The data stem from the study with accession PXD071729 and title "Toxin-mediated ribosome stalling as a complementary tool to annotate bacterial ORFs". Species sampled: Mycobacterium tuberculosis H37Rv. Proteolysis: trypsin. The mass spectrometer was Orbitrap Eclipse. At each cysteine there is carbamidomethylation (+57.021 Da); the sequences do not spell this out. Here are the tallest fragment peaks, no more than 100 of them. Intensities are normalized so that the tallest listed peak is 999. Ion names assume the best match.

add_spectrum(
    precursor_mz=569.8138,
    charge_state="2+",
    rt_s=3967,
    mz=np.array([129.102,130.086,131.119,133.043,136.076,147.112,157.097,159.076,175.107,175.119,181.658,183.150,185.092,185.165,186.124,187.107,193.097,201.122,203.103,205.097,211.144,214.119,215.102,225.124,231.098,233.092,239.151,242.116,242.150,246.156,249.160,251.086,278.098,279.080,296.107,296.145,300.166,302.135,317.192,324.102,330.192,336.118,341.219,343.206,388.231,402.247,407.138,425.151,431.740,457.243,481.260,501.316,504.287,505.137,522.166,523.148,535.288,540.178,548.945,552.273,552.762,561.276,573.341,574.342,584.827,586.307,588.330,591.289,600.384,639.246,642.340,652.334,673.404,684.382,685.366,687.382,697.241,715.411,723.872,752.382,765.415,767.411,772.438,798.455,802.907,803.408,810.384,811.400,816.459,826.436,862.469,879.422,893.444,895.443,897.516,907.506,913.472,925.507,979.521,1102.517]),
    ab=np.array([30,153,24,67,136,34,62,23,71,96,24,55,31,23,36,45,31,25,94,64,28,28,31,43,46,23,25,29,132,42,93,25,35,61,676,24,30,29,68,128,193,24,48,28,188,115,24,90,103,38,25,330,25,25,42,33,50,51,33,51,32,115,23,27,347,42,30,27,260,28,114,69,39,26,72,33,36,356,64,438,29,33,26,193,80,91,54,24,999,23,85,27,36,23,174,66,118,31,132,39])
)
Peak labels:
147.112: y1
652.334: y6
765.415: y7
862.469: y8
431.740: y8^2
588.330: b5
129.102: y1-18
130.086: y1-17
249.160: a2
136.076: Y immonium
Top candidate: LYPITM(+15.99)GISK
Confidence: 90%
Other candidates: none found
Precursor mass error: +2.3 ppm
Share of listed intensity explained: 9%
Bonds covered: 5 of 9
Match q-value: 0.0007
Species: Mycobacterium tuberculosis
Neutral mass: 1137.613 Da
Residues the ladder does not order: L1-Y2, M6-S9